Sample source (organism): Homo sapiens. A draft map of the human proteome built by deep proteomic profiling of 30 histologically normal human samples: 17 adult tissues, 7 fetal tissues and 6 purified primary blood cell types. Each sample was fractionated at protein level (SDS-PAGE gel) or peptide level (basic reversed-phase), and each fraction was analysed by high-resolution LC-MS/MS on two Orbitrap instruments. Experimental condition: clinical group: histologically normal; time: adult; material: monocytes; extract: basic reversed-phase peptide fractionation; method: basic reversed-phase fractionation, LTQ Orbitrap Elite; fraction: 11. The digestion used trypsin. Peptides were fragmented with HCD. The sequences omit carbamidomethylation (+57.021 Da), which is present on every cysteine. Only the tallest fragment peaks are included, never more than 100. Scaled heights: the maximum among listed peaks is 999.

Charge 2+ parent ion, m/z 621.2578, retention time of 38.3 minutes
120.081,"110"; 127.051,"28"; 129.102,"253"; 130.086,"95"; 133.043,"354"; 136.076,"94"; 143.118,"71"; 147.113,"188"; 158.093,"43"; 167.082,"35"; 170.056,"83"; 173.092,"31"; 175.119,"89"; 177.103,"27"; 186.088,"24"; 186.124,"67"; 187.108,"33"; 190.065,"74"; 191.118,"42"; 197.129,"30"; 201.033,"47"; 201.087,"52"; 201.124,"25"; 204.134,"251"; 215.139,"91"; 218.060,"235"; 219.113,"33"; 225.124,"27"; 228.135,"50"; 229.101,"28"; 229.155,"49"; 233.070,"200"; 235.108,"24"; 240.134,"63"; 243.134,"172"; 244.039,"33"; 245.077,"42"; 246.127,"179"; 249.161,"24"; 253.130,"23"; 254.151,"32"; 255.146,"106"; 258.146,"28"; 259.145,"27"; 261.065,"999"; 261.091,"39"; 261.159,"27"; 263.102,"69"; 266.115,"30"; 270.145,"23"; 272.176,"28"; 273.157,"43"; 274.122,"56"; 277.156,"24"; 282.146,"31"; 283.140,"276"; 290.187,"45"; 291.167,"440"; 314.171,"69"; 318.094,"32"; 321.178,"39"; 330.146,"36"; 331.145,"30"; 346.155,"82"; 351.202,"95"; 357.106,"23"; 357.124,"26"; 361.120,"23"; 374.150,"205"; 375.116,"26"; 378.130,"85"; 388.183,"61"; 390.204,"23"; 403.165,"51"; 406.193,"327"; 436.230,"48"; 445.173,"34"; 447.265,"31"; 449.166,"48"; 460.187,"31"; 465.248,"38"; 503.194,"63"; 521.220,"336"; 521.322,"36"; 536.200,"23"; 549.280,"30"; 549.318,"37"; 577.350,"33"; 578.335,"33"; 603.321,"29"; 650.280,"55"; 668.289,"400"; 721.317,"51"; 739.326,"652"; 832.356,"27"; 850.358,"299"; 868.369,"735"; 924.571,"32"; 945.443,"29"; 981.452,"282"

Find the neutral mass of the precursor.
1240.501 Da. Working: subtract the proton mass 1.00728 from the m/z, then multiply by 2.

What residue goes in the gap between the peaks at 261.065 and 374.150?
The observed gap, 113.085, agrees with the residue mass of leucine or isoleucine (L/I), 113.084.

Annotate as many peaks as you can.
120.081 imm F | 129.102 y1-H2O | 130.086 y1-NH3 | 133.043 imm C(cam) | 147.113 y1 | 173.092 int(EA-CO) | 186.124 y2-H2O | 187.108 y2-NH3 | 191.118 int(AF-CO) | 201.087 int(EA) | 204.134 y2 | 215.139 int(IE-CO) | 219.113 int(AF) | 225.124 int(IE-H2O) | 233.070 a2 | 235.108 int(FD-CO) | 243.134 int(IE) | 246.127 int(CI-CO) | 261.065 b2 | 263.102 int(FD) | 273.157 y3-H2O | 274.122 int(CI) | 291.167 y3 | 314.171 int(IEA) | 318.094 int(DDS) | 346.155 a3 | 374.150 b3 | 375.116 int(DDSG) | 378.130 int(FDD) | 388.183 y4-H2O | 403.165 int(CIE) | 406.193 y4 | 449.166 int(AFDD) | 503.194 b4 | 521.220 y5 | 650.280 y6-H2O | 668.289 y6 | 721.317 y7-H2O | 739.326 y7 | 850.358 y8-H2O | 868.369 y8 | 981.452 y9

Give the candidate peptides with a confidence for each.
[+43.0058]-GCIEAFDDSGK (prob. 99%)